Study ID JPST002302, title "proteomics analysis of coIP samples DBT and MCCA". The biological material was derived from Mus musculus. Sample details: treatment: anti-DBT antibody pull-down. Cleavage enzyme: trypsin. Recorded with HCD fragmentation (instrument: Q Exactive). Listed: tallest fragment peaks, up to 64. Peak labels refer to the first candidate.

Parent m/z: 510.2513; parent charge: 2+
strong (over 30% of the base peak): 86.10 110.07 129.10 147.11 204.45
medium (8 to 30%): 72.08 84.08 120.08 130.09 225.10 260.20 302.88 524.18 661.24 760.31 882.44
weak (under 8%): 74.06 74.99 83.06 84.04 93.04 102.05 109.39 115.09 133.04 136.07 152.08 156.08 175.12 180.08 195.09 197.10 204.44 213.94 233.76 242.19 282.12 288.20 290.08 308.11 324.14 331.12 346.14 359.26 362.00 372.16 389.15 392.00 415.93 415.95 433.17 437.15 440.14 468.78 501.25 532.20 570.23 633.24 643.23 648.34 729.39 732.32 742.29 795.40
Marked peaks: imm(V) at 72.08 | imm(E-H2O) at 84.04 | imm(K-NH3) at 84.08 | imm(L/I) at 86.10 | imm(E) at 102.05 | imm(H) at 110.07 | imm(F) at 120.08 | y1-H2O at 129.10 | y1-NH3 at 130.09 | imm(C(cam)) at 133.04 | y1 at 147.11 | a2 at 197.10 | b2 at 225.10 | y2-H2O at 242.19 | y2 at 260.20 | C[Carbamidomethyl]E internal at 290.08 | FC[Carbamidomethyl] internal at 308.11 | b5(2+) at 331.12 | y3 at 359.26 | b3 at 372.16 | C[Carbamidomethyl]EV internal at 389.15 | FC[Carbamidomethyl]E internal at 437.15 | precursor-H2O(2+) at 501.25 | SFC[Carbamidomethyl]E internal at 524.18 | b4 at 532.20 | a5 at 633.24 | b5-H2O at 643.23 | y5 at 648.34 | b5 at 661.24 | a6 at 732.32 | b6-H2O at 742.29 | b6 at 760.31 | y6 at 795.40 | y7 at 882.44
Possible peptides:
1. HSFC[Carbamidomethyl]EVLK | 99%
Molecular formula: C45H70N12O13S
Theoretical neutral mass: 1018.4906 Da
Backbone bonds with an ion: 7 of 7
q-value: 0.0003
Source protein: NADH-ubiquinone oxidoreductase 75 kDa subunit, mitochondrial (Ndufs1, Q91VD9)
Location: 460-467
Species: Mus musculus
Residues the ladder does not order: none